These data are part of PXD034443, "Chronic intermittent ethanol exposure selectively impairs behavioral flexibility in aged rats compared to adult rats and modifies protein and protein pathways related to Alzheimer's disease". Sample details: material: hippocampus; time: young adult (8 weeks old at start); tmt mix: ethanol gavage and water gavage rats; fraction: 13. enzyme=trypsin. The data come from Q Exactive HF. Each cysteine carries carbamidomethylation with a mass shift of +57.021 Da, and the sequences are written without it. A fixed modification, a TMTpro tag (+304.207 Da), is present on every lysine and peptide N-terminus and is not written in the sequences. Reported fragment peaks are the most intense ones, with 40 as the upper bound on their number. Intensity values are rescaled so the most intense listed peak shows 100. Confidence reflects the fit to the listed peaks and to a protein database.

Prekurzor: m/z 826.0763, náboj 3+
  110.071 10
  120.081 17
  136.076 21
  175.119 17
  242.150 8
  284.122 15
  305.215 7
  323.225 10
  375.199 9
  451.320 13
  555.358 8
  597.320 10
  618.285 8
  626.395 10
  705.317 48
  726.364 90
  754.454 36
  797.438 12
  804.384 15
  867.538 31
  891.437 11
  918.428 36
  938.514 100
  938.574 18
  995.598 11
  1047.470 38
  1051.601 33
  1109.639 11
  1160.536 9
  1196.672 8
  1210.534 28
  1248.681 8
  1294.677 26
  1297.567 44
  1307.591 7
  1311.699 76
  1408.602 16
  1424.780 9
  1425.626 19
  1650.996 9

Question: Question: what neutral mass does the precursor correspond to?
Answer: Applying (m/z − 1.00728) × 3 yields 2475.207 Da.

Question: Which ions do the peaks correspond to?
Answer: 175.119 y1 +R; 375.199 y3 +AE; 618.285 y5 +NE; 705.317 y6 +S; 804.384 y7 +V; 918.428 y8 +N; 1047.470 y9 +E; 1210.534 y10 +Y; 1297.567 y11 +S; 1425.626 y12 +Q; 597.320 b2 +EY; 726.364 b3 +E; 938.514 b5 +VL; 1051.601 b6 +L; 1408.602 y12-NH3; 1248.681 b8-H2O; 242.150 int LQ; 136.076 immonium Y; 305.215 tag ion

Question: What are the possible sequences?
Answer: EYEVLLQSYENVSNEAER (99%)

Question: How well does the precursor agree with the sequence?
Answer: The calculated value is m/z 826.0769, and the resulting error is -0.8 ppm.

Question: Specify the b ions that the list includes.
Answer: b2, b3, b5 and b6.

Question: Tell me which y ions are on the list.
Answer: y1, y3, y5, y6, y7, y8, y9, y10, y11 and y12.

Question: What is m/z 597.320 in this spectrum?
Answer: The peak at m/z 597.320 is the ion b2, which here means the first 2 residues (EY), charge 1+.